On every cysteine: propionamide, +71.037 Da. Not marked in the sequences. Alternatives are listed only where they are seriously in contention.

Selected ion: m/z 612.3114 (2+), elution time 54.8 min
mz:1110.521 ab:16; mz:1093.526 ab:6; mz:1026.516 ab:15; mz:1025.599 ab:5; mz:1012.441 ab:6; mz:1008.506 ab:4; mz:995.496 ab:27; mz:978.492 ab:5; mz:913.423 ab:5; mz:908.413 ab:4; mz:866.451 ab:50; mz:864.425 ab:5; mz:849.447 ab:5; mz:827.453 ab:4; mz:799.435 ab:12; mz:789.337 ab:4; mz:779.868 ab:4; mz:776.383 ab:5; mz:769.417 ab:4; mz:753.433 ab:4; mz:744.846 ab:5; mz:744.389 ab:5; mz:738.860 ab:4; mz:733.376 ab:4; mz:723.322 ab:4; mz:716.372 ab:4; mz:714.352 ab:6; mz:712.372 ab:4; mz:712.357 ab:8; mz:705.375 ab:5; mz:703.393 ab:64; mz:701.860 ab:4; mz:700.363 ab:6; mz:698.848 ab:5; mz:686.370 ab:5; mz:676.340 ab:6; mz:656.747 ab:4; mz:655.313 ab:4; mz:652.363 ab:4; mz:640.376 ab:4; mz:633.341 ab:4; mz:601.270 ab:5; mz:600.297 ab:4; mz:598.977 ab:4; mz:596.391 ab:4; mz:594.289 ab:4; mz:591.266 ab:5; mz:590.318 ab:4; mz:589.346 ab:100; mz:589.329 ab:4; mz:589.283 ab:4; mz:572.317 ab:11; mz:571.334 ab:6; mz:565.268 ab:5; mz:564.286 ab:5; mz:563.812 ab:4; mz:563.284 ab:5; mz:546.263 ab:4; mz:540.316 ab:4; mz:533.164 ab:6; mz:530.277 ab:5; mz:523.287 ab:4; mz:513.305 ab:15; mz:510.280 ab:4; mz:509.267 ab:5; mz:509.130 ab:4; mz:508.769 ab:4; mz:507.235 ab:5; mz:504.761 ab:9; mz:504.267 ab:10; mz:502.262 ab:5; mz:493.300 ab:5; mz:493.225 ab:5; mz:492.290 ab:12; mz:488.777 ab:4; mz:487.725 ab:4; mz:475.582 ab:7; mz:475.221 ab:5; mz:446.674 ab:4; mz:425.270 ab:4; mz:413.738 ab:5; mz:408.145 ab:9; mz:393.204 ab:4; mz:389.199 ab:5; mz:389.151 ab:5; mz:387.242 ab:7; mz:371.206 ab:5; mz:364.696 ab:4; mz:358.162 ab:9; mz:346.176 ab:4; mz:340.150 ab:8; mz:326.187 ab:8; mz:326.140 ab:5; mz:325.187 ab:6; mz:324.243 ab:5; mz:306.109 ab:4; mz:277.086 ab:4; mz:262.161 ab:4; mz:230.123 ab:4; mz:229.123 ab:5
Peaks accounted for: 492.290 = y4 | 589.346 = y5 | 703.393 = y6 | 866.451 = y7 | 995.496 = y8 | 1110.521 = y9 | 229.123 = b2 | 358.162 = b3 | 789.337 = b7 | 572.317 = y5-NH3 | 686.370 = y6-NH3 | 340.150 = b3-H2O
Hits:
* LDEYNPGIFR | confident
Mods: none; Error: +8.2 ppm; Intensity explained: 41%; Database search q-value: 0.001; Peptide ends: one end was not made by the enzyme; Stretches of unproven order: I8-R10

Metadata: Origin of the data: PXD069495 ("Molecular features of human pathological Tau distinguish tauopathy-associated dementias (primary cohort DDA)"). The origin of the sample is Homo sapiens. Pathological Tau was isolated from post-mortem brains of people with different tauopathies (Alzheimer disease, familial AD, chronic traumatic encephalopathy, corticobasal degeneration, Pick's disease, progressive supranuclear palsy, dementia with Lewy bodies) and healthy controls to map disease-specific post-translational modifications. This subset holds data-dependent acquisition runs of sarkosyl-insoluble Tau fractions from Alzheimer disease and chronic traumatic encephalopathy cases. Sample conditions: material: cerebral cortex; clinical group: chronic traumatic encephalopathy; extract: sarkosyl-insoluble fraction. The proteins had been digested by trypsin. Acquisition was done on timsTOF Pro.